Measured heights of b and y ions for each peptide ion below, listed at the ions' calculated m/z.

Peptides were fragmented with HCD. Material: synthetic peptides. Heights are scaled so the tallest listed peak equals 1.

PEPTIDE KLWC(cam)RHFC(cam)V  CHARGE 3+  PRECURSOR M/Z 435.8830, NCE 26
picco 118.086: 0.59 y1
picco 278.117: 0.51 y2
picco 441.232: 0.30 b6^2
picco 514.766: 0.59 b7^2
picco 532.731: 0.46 y7^2
picco 589.273: 1.00 y8^2
picco 594.781: 0.37 b8^2
picco 878.376: 0.11 y6

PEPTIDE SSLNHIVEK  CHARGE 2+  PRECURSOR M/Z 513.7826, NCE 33
picco 147.113: 1.00 y1
picco 175.071: 0.49 b2
picco 276.155: 0.57 y2
picco 288.155: 0.06 b3
picco 313.187: 0.13 y5^2
picco 326.674: 0.02 b6^2
picco 370.208: 0.27 y6^2
picco 375.224: 0.54 y3
picco 402.198: 0.06 b4
picco 426.751: 0.53 y7^2
picco 470.267: 0.66 y8^2
picco 488.308: 0.48 y4
picco 539.257: 0.82 b5
picco 625.367: 0.68 y5
picco 652.341: 0.76 b6
picco 739.410: 0.88 y6
picco 751.410: 0.46 b7
picco 852.494: 0.45 y7
picco 880.452: 0.24 b8
picco 939.526: 0.09 y8

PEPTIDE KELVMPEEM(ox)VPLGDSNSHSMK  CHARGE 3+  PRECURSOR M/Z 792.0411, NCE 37
picco 147.113: 0.24 y1
picco 258.145: 0.15 b2
picco 365.185: 0.13 y3
picco 453.193: 0.08 y8^2
picco 470.297: 0.17 b4
picco 502.244: 0.19 y4
picco 538.245: 0.13 y10^2
picco 586.772: 0.17 y11^2
picco 589.276: 0.25 y5
picco 601.338: 0.70 b5
picco 790.351: 0.37 y7
picco 827.433: 0.24 b7
picco 905.378: 0.13 y8
picco 956.476: 0.45 b8
picco 962.400: 0.66 y9
picco 1075.484: 0.38 y10
picco 1103.511: 0.30 b9
picco 1172.536: 1.00 y11

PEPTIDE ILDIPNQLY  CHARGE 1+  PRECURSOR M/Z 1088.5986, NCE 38
picco 182.081: 0.19 y1
picco 227.175: 0.30 b2
picco 295.165: 0.04 y2
picco 342.202: 1.00 b3
picco 423.224: 0.03 y3
picco 455.286: 0.03 b4
picco 537.267: 0.01 y4
picco 552.339: 0.01 b5
picco 634.320: 0.09 y5
picco 747.404: 0.01 y6
picco 794.441: 0.01 b7

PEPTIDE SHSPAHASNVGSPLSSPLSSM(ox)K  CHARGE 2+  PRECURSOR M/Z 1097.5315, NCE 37
picco 147.113: 0.19 y1
picco 225.098: 1.00 b2
picco 294.148: 0.28 y2
picco 312.130: 0.62 b3
picco 381.180: 0.30 y3
picco 468.212: 0.44 y4
picco 480.220: 0.25 b5
picco 566.760: 0.10 b12^2
picco 617.279: 0.36 b6
picco 671.829: 0.10 b14^2
picco 678.349: 0.56 y6
picco 688.316: 0.31 b7
picco 765.381: 0.17 y7
picco 889.391: 0.32 b9
picco 988.460: 0.36 b10
picco 1045.481: 0.19 b11
picco 1062.550: 0.19 y10
picco 1132.513: 0.34 b12
picco 1206.604: 0.12 y12
picco 1342.650: 0.19 b14
picco 1516.714: 0.14 b16

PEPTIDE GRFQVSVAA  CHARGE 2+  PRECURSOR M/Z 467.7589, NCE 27
picco 161.092: 0.52 y2
picco 214.130: 0.01 b2
picco 245.132: 0.01 b4^2
picco 260.160: 0.03 y3
picco 294.666: 0.02 b5^2
picco 338.182: 0.14 b6^2
picco 347.193: 0.01 y4
picco 361.198: 0.01 b3
picco 387.716: 0.08 b7^2
picco 423.235: 0.04 b8^2
picco 446.261: 0.01 y5
picco 489.257: 0.06 b4
picco 588.325: 0.15 b5
picco 675.357: 0.40 b6
picco 774.426: 1.00 b7
picco 845.463: 0.20 b8

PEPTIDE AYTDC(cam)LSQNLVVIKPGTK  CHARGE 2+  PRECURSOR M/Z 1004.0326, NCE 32
picco 147.113: 0.03 y1
picco 235.108: 0.13 b2
picco 248.160: 0.04 y2
picco 305.182: 0.06 y3
picco 336.155: 0.05 b3
picco 402.235: 1.00 y4
picco 451.182: 0.05 b4
picco 530.330: 0.46 y5
picco 611.213: 0.04 b5
picco 643.414: 0.22 y6
picco 724.297: 0.06 b6
picco 742.482: 0.24 y7
picco 778.945: 0.02 y14^2
picco 811.329: 0.02 b7
picco 841.551: 0.12 y8
picco 886.982: 0.04 y16^2
picco 939.388: 0.02 b8
picco 954.635: 0.06 y9
picco 1053.431: 0.04 b9
picco 1068.678: 0.11 y10
picco 1166.515: 0.07 b10
picco 1196.736: 0.06 y11
picco 1265.583: 0.03 b11
picco 1283.768: 0.21 y12
picco 1396.852: 0.05 y13